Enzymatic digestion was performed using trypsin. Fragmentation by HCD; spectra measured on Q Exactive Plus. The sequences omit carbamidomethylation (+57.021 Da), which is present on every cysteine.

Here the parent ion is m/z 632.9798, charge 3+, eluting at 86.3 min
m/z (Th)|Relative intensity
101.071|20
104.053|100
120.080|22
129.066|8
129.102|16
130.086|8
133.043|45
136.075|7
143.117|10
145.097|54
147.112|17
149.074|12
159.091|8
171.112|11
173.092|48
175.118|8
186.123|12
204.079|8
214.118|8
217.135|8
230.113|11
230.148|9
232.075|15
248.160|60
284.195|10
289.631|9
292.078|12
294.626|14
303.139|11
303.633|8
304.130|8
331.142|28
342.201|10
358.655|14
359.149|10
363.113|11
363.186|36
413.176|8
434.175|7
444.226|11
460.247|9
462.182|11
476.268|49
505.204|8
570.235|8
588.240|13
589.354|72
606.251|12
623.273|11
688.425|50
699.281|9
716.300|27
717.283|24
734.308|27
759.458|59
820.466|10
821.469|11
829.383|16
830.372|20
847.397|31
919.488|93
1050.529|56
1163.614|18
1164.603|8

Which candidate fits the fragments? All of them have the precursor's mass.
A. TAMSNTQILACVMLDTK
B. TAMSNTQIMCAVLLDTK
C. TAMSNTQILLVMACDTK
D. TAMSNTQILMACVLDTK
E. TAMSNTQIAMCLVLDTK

TAMSNTQIMCAVLLDTK, labeled B. Matched b and y ions per candidate: 12 for A, 17 for B, 11 for C, 12 for D and 13 for E.

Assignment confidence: 0.99
What each peak is: imm(Q) (101.071) | imm(M) (104.053) | y1-H2O (129.102) | y1-NH3 (130.086) | imm(C(cam)) (133.043) | int(AV-CO) (143.117) | a2 (145.097) | y1 (147.112) | int(AV) (171.112) | b2 (173.092) | int(CA-CO) (204.079) | int(TQ) (230.113) | y2-H2O (230.148) | int(CA) (232.075) | y2 (248.160) | int(AVL) (284.195) | int(MC) (292.078) | b3 (304.130) | int(CAV) (331.142) | int(LLD) (342.201) | int(MCA) (363.113) | y3 (363.186) | int(CAVL) (444.226) | y8++ (460.247) | int(MCAV) (462.182) | y4 (476.268) | b5 (505.204) | b6-H2O (588.240) | y5 (589.354) | b6 (606.251) | y6 (688.425) | b7-H2O (716.300) | b7-NH3 (717.283) | b7 (734.308) | y7 (759.458) | b8-H2O (829.383) | b8-NH3 (830.372) | b8 (847.397) | y8 (919.488) | y9 (1050.529) | y10 (1163.614)